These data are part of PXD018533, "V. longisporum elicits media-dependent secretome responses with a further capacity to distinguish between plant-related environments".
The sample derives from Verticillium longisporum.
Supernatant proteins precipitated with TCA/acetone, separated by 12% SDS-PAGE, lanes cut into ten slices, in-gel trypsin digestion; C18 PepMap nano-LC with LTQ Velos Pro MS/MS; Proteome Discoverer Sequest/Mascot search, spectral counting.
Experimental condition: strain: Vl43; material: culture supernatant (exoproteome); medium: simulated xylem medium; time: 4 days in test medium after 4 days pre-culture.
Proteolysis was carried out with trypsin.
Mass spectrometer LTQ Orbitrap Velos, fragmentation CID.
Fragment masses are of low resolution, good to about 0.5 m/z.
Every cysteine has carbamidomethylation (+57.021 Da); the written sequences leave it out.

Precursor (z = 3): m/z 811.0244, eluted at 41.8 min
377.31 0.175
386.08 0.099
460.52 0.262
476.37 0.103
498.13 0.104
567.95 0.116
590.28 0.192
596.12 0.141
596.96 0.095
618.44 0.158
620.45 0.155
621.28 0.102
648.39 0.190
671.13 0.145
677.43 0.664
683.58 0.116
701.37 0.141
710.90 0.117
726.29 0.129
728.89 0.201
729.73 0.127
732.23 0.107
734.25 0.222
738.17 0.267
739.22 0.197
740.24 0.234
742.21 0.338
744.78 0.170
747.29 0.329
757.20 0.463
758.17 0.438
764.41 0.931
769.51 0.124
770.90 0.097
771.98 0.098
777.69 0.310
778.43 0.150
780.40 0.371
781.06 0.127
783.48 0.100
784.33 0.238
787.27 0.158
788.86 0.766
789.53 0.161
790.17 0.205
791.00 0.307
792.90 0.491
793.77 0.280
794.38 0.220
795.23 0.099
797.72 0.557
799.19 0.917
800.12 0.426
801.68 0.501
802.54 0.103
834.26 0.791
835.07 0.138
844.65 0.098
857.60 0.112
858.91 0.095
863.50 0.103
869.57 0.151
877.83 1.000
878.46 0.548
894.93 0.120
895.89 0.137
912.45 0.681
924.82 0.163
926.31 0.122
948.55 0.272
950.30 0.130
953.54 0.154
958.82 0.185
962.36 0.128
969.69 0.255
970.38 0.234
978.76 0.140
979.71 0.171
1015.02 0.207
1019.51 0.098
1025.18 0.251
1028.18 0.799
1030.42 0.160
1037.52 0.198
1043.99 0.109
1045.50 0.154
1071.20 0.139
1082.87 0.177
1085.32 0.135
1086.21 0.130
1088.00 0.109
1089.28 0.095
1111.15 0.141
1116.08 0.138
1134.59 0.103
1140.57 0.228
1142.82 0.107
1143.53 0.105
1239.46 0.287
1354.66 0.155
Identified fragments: 377.31 -> y3; 476.37 -> y4; 590.28 -> y5; 620.45 -> b12++; 677.43 -> y6; 742.21 -> b14++; 764.41 -> y7; 777.69 -> b15++; 834.26 -> b16++; 877.83 -> b17++ or y8; 912.45 -> b18-H2O++; 948.55 -> y9; 978.76 -> b19++; 1028.18 -> b20++; 1088.00 -> y20++; 1140.57 -> b11; 1239.46 -> b12; 1354.66 -> b13
Possible peptides:
1. QAGEAQGYGYDVDEALSSNVDDK, very high
Precursor mass error: +2.2 ppm; Explained intensity: 31%; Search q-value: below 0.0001; Precursor neutral mass: 2430.051 Da